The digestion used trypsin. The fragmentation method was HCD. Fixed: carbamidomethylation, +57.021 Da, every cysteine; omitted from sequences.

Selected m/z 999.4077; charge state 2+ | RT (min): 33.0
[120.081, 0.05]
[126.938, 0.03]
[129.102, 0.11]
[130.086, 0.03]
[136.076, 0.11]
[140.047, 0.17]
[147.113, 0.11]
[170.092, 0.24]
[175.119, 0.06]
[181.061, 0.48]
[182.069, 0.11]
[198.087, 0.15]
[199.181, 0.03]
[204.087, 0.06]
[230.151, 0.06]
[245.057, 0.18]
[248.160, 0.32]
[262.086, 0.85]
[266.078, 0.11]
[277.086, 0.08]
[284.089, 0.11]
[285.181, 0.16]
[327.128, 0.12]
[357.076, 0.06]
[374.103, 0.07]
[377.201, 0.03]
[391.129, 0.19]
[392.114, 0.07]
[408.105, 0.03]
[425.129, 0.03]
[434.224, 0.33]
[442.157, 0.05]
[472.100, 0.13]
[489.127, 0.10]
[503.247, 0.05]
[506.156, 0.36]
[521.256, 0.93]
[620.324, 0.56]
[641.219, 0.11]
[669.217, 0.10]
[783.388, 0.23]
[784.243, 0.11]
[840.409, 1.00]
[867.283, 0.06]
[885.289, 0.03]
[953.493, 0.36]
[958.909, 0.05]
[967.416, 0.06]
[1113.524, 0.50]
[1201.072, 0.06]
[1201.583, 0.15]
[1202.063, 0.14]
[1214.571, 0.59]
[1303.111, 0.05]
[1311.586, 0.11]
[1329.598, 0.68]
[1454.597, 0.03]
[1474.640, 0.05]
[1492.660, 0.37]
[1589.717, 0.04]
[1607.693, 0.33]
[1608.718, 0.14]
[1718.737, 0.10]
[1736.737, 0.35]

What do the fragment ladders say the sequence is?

The precursor ion at m/z 999.4077 carries charge 2+, so its neutral mass is 1996.801 Da.

From a start of water plus a proton (19.018), the y ions read from the C-terminal end:
y1 147.113: +128.095 = K
y2 248.160: +101.047 = T
y3 377.201: +129.041 = E
y4 434.224: +57.023 = G
y5 521.256: +87.032 = S
y6 620.324: +99.068 = V
y7 783.388: +163.064 = Y
y8 840.409: +57.021 = G
y9 953.493: +113.084 = L/I
y10 1113.524: +160.031 = C(+57.02)
y11 1214.571: +101.047 = T
y12 1329.598: +115.027 = D
y13 1492.660: +163.062 = Y
y14 1607.693: +115.033 = D
y15 1736.737: +129.044 = E
Gap between the last y ion and the whole peptide (MH+): 261.07 = a mass that would fit C(+57.02) + T, or M(+15.99) + N

b series, read from the N-terminus, starting from a proton (1.007):
b2 262.086: +261.079 = a mass that would fit C(+57.02) + T, or M(+15.99) + N
b3 391.129: +129.043 = E
b4 506.156: +115.027 = D
b5 669.217: +163.061 = Y
b6 784.243: +115.026 = D
b7 885.289: +101.046 = T

Together the steps give <261.079>EDYDTCLGYVSGETK, with each open stretch written as its mass. Read L as L or I.

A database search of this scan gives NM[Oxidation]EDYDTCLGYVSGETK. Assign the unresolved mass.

The gap of 261.079 is NM[Oxidation], calculated 261.078.
Total: 1996.803 Da calculated, 1996.801 Da from the precursor.

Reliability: confident
Peak assignments:
mz,ion
129.102,y1-H2O
130.086,y1-NH3
136.076,immonium Y
147.113,y1
198.087,b2-CH4SO
230.151,y2-H2O
245.057,b2-NH3
248.160,y2
262.086,b2
277.086,internal M[Oxidation]E
327.128,b3-CH4SO
374.103,b3-NH3
377.201,y3
391.129,b3
392.114,internal M[Oxidation]ED
434.224,y4
442.157,b4-CH4SO
489.127,b4-NH3
503.247,y5-H2O
506.156,b4
521.256,y5
620.324,y6
641.219,a5
669.217,b5
783.388,y7
784.243,b6
840.409,y8
867.283,b7-H2O
885.289,b7
953.493,y9
1113.524,y10
1214.571,y11
1311.586,y12-H2O
1329.598,y12
1474.640,y13-H2O
1492.660,y13
1607.693,y14
1736.737,y15